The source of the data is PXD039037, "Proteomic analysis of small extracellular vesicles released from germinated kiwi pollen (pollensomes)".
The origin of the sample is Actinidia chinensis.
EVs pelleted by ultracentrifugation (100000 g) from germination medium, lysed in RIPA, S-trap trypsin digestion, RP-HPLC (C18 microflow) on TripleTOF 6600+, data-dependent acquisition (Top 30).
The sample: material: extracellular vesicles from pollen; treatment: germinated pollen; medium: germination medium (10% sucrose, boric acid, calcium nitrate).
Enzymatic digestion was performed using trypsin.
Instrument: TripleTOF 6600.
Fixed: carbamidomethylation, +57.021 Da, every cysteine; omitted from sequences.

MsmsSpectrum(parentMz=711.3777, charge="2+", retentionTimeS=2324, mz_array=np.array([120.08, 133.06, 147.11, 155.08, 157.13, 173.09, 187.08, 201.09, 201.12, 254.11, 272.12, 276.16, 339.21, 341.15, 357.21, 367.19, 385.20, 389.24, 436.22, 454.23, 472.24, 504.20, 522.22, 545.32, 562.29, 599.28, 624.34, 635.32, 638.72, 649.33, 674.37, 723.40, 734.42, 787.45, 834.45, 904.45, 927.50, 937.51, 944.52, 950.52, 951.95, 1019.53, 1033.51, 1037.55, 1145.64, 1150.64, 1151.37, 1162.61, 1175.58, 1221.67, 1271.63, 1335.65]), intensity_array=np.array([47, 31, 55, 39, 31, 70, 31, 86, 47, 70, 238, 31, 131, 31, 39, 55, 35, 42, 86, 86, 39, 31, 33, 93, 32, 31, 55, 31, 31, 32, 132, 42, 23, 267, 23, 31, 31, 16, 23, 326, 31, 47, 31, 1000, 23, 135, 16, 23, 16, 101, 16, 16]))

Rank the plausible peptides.
EAAISYLEGVIEK
Conf.: near certain, 99%
Could also be: -

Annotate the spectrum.
mz,ion
147.11,y1
276.16,y2
389.24,y3
545.32,y5
674.37,y6
787.45,y7
950.52,y8
1037.55,y9
1150.64,y10
1221.67,y11
201.09,b2
272.12,b3
385.20,b4
472.24,b5
635.32,b6
1033.51,b10
1019.53,y9-18
254.11,b3-18
367.19,b4-18
454.23,b5-18
173.09,a2
357.21,a4
201.12,internal-IS

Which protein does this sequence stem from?
26S proteasome non-ATPase regulatory subunit 13 A like (CEY00_Acc20972, A0A2R6Q5Y7), residues 90 to 102 (not unique: other genes encoding it, 1).